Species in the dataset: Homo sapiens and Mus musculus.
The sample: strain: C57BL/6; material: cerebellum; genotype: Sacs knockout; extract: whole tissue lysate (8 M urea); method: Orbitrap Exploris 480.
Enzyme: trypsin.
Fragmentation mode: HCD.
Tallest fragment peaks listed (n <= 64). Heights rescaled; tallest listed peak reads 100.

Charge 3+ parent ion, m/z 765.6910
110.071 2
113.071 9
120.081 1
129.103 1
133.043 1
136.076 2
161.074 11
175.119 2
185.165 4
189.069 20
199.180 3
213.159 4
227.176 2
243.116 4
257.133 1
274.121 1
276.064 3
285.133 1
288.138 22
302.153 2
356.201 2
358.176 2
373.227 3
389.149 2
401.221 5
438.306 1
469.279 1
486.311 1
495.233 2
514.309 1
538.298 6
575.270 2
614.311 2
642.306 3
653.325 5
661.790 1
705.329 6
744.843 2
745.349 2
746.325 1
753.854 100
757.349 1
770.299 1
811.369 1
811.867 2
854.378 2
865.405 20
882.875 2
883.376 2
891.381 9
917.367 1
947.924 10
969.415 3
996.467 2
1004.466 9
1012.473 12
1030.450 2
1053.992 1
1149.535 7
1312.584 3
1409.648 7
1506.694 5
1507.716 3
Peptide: GMVLLC(cam)DPPYHFPDDLSYR
Match probability: 99%
Could also be: nothing close
Modifications: carbamidomethylation on C6
Elemental formula: C104H151N25O30S2
Monoisotopic mass: 2294.0500 Da
Matched intensity: 89%
Bonds covered: 14 of 18
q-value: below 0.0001
Order taken from the database: G1-M2, P13-D14, L16-Y18
Interpreted peaks: 753.854 -> y12^2, 288.138 -> b3, 189.069 -> b2, 865.405 -> y7, 1012.473 -> y8, 161.074 -> a2, 947.924 -> y15^2, 1004.466 -> y16^2, 891.381 -> y14^2, 1409.648 -> y11, 1149.535 -> y9, 705.329 -> y11^2, 538.298 -> y4, 401.221 -> b4, 1506.694 -> y12, 653.325 -> y5, 213.159 -> internal VL, 185.165 -> internal VL-CO, 276.064 -> internal C(cam)D, 199.180 -> internal LL-CO, 373.227 -> a4, 1312.584 -> y10, 642.306 -> internal PPYHF, 389.149 -> internal LC(cam)D, 110.071 -> immonium H, 136.076 -> immonium Y, 811.867 -> y13^2 M+1, 227.176 -> internal LL, 495.233 -> internal PPYH, 883.376 -> y14-NH3^2 M+1, 175.119 -> y1, 745.349 -> y12-H2O^2 M+1, 575.270 -> y9^2, 744.843 -> y12-H2O^2, 882.875 -> y14-NH3^2, 358.176 -> internal PPY, 133.043 -> immonium C(cam), 274.121 -> internal LC(cam), 1053.992 -> y17^2, 811.369 -> y13^2, 514.309 -> b5, 120.081 -> immonium F, 486.311 -> a5, 285.133 -> internal HF